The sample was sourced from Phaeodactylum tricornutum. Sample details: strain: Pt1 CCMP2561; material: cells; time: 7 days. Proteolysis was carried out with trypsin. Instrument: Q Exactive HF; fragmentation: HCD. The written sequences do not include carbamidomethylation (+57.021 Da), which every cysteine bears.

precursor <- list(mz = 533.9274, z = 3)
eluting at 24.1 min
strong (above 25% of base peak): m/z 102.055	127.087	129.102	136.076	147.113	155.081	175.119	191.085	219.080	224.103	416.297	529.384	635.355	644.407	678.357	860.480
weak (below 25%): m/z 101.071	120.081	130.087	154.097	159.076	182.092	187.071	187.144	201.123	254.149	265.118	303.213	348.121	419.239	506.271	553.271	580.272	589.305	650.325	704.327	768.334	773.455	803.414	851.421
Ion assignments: Q immonium 101.071; E immonium 102.055; Y immonium 136.076; b2-CH4SO 155.081; y1 175.119; a2 191.085; b2 219.080; internal YT 265.118; y2 303.213; b3 348.121; y3 416.297; y4 529.384; y5 644.407; b12-H2O 2+ 704.327; y6 773.455; y7 860.480
Possible peptides: {"M(+15.99)AEYTQSEDIIKR": 0.99}
Modified residues: oxidation on M1 | Molecular formula: C67H110N18O25S | Monoisotopic mass: 1598.7610 Da | Precursor mass error: -0.4 ppm | Backbone bonds with an ion: 9 of 12 | Neutral mass: 1598.760 Da | Stretches of unproven order: M1-A2, Y4-Q6